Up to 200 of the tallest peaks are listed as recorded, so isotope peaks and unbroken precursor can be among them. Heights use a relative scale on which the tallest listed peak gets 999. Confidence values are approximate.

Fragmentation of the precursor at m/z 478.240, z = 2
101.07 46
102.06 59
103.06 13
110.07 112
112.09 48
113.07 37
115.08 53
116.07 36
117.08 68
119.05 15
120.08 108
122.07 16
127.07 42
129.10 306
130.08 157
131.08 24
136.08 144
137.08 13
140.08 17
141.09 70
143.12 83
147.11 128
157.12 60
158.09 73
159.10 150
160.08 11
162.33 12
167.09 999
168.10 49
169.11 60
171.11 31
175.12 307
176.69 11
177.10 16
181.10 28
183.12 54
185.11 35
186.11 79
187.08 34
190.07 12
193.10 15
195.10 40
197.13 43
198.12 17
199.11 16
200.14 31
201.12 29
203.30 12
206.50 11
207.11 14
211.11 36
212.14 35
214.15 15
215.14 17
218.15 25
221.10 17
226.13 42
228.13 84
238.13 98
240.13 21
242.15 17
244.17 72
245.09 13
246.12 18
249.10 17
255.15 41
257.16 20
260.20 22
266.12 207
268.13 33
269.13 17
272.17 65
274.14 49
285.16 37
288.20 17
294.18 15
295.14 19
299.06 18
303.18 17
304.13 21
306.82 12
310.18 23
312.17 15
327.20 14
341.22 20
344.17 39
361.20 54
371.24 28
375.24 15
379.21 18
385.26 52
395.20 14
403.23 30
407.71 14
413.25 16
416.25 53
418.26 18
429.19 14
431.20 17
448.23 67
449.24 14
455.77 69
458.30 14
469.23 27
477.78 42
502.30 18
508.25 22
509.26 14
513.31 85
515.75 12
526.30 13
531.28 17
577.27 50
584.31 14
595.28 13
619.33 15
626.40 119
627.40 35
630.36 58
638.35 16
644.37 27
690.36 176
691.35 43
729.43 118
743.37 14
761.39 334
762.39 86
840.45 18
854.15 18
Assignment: H[Carbamidomethyl]ALESWR (45%); [Carbamidomethyl]-HALESWR (40%)
Protein match: Nuclear pore complex protein Nup205 (NUP205, Q92621); Protein positions: 1281-1287; Species: Homo sapiens; Measured neutral mass: 954.465 Da
Fragment annotation (first sequence): imm E = 102.06, imm H = 110.07, imm R-17 = 112.09, y1-17 = 158.09, a1 = 167.09, a1 isotope = 168.10, y1 = 175.12, a2 = 238.13, b2 = 266.12, y2-17 = 344.17, y2 = 361.20, b3 = 379.21, y3-17 = 431.20, y3 = 448.23, precursor-18^2+ = 469.23, b4 = 508.25, y4 = 577.27, b5 = 595.28, y5 = 690.36, y5 isotope = 691.35, y6 = 761.39, y6 isotope = 762.39

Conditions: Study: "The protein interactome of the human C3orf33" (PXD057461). The sample derives from Homo sapiens. Conditions of this sample: strain: U2OS; material: cells; genotype: stable expression of 3xFlag-tagged C3orf33; treatment: anti-Flag affinity purification; medium: DMEM high glucose with 10% FBS; extract: anti-Flag bead eluate (3xFlag peptide competition). Proteolysis: trypsin. Spectrometer: Q Exactive.